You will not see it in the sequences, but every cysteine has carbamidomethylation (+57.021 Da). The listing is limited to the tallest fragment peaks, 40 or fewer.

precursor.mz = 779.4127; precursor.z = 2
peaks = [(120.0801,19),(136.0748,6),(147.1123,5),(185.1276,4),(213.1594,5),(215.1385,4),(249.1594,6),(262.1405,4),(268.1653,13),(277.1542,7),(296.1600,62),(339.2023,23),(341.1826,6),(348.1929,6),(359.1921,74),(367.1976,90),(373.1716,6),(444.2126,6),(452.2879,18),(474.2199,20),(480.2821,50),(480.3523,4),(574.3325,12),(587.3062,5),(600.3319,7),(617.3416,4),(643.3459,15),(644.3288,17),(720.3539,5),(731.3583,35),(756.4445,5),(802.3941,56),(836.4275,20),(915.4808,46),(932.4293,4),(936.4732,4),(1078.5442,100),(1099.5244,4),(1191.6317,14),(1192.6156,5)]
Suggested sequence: [-17.0265]-QLAAIYLASGIDPDK
Reliability: 0.99
Formula: C71H112N16O23
Calculated monoisotopic mass: 1556.8086 Da
Backbone bonds with an ion: 12 of 14
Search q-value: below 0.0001
Protein match: Tryptophan--tRNA ligase (trpS, P67592)
Location: 60-74
Protein's organism: Staphylococcus aureus
Stretches of unproven order: Q1-A3
Assignments: Y immonium 136.07 | y1 147.11 | int. LA 185.13 | int. IY-CO 249.16 | y2 262.14 | a3 268.17 | int. IY 277.15 | b3 296.16 | a4 339.20 | y3-H2O 341.18 | int. AIY 348.19 | y3 359.19 | b4 367.20 | int. SGID 373.17 | a5 452.29 | y4 474.22 | b5 480.28 | y5 587.31 | b6 643.35 | y6 644.33 | y7 731.36 | y8 802.39 | y9 915.48 | y10 1078.54 | y11 1191.63

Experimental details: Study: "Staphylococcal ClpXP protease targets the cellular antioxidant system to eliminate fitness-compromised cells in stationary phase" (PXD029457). The specimen is from Staphylococcus aureus. Cleaved with trypsin. MS used: Orbitrap Fusion Lumos.